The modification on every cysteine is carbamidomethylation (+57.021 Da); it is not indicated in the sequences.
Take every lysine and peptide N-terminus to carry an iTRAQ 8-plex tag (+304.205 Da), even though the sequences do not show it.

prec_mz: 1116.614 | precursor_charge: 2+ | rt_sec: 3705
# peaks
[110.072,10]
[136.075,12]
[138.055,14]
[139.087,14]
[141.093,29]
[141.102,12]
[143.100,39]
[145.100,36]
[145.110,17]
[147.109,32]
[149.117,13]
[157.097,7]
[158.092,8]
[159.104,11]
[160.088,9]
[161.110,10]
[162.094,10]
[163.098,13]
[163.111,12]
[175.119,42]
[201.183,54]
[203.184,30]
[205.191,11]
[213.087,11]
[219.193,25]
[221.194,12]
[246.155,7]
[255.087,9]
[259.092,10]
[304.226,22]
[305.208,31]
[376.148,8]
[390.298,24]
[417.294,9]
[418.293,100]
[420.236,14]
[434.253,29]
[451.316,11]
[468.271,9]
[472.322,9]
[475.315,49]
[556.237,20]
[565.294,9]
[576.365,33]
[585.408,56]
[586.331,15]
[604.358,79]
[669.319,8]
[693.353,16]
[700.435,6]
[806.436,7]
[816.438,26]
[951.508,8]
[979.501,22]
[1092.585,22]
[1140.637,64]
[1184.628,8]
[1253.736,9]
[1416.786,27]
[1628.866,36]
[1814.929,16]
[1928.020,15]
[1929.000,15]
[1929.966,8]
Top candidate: LGEPDYIPSQQDILLAR
Certainty: very high, 99%
Close rivals: n/a
Backbone bonds with an ion: 11 of 16
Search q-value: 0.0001
Observed mass: 2231.213 Da
Order not fixed by the main ion series: P4-D5, P8-Q11
Annotation:
418.29: b1+
604.36: b3+
1140.64: y10+
585.41: y5+
475.32: b2+
175.12: y1+
1628.87: y14+
576.37: a3+
1416.79: y12+
816.44: b5+
390.30: a1+
1092.59: b7+
979.50: b6+
556.24: int(PSQQD)
1814.93: y16+
136.08: immonium Y
213.09: int(PD)
472.32: y4+
376.15: int(PDY)
158.09: y1-NH3+
951.51: a6+
669.32: int(PSQQDI)
246.16: y2+
700.44: y6+

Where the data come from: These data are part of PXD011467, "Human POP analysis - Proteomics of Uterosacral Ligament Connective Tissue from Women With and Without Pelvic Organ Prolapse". Species of origin: Homo sapiens. Proteolysis: trypsin. The measurements were made on Q Exactive.